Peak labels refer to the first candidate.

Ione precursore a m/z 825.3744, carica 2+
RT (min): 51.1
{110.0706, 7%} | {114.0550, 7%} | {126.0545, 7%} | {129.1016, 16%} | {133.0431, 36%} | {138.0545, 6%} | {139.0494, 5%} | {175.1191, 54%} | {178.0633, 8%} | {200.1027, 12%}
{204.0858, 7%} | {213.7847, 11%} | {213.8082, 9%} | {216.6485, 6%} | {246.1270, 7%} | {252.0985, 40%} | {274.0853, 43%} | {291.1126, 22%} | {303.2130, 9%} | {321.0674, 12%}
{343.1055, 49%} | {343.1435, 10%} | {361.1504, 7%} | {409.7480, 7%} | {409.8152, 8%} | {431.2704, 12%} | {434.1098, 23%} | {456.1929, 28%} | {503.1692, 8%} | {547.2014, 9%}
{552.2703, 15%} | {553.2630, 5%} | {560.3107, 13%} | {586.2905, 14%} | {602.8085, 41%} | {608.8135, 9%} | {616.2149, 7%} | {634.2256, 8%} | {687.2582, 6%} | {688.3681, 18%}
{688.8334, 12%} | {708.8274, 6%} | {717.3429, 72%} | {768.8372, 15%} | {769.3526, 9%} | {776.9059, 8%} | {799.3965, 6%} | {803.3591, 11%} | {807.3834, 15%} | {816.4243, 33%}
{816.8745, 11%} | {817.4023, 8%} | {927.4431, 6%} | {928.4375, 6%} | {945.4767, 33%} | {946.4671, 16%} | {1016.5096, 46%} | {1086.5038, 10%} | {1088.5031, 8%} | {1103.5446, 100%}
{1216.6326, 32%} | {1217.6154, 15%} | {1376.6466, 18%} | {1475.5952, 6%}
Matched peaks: y(1) +R 175.1191; y(2) +K 303.2130; y(3) +Q 431.2704; y(4) +E 560.3107; y(5) +Q 688.3681; y(6) +Q 816.4243; y(7) +E 945.4767; y(8) +A 1016.5096; y(9) +S 1103.5446; y(9)++ 552.2703; y(10) +L 1216.6326; y(10)++ 608.8135; y(11) +C[Carbamidomethyl] 1376.6466; y(11)++ 688.8334; y(12)++ +C[Carbamidomethyl] 768.8372; b(1) +[Acetyl]-A 114.0550; b(2) +C[Carbamidomethyl] 274.0853; b(3) +C[Carbamidomethyl] 434.1098; b(4) +L 547.2014; b(5) +S 634.2256; y(6)-NH3 799.3965; y(7)-NH3 928.4375; y(9)-NH3 1086.5038; b(5)-H2O 616.2149; b(6)-H2O 687.2582; prec-NH3++ 816.8745; internal C[Carbamidomethyl]C[Carbamidomethyl] 321.0674; internal C[Carbamidomethyl]LS-H2O 343.1435; internal C[Carbamidomethyl]LS 361.1504; C(cam) immonium 133.0431
Possible identities: {"[Acetyl]-AC[Carbamidomethyl]C[Carbamidomethyl]LSAEQQEQKR": "high, 99%"}
Modifications: acetylation on the N-terminus, carbamidomethylation on C2 and carbamidomethylation on C3
Molecular formula: C64H108N22O25S2
Precursor error: +2.7 ppm
Share of listed intensity explained: 55%
Cleavages seen: 12 of 12
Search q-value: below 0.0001
Protein: Guanine nucleotide-binding protein subunit alpha (DPMN_029483, A0A9D4LWJ1)
Position in protein: 2-14
Residues whose order the peaks leave open: none

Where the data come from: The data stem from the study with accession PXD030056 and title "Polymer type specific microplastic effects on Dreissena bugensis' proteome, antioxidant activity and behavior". The sample analysed here came from Dreissena rostriformis bugensis. Experimental condition: material: digestive gland. The protein sample was treated with trypsin for digestion. The instrument used was Q Exactive HF-X.